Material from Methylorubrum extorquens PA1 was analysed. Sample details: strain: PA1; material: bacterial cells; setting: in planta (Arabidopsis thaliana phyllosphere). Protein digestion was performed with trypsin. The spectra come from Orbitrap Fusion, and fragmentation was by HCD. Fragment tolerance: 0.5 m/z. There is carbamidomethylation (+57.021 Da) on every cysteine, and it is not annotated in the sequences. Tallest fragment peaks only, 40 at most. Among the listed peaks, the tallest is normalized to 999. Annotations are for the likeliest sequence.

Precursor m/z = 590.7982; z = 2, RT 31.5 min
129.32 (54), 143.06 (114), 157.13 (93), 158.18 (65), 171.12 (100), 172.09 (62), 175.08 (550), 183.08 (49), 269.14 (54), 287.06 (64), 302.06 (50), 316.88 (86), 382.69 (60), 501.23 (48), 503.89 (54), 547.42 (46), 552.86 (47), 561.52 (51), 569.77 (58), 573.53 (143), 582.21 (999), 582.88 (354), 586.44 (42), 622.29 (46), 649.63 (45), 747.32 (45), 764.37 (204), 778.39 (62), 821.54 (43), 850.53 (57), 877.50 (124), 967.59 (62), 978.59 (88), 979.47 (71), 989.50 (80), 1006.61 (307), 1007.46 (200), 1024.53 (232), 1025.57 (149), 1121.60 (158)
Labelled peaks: 129.32 is a1; 157.13 is y1-H2O; 175.08 is y1; 287.06 is y2-NH3; 316.88 is b6-H2O++; 501.23 is b5-H2O; 582.21 is parent-H2O++; 622.29 is a6; 747.32 is b7-NH3; 764.37 is b7; 877.50 is b8; 967.59 is y8; 978.59 is a9; 989.50 is b9-NH3; 1006.61 is b9; 1007.46 is b9 isotope; 1024.53 is y9; 1025.57 is y9 isotope
What it could be:
- RGFASMNIER: 0.99
Chemical formula: C49H81N17O15S; Precursor mass error: -0.0 ppm; Share of listed intensity explained: 66%; Protein: Stress-induced protein (BK022_05095, A0A1S1P8H1); Location: 10-19; Organism: Methylorubrum extorquens; Order not shown by the fragments: F3-N7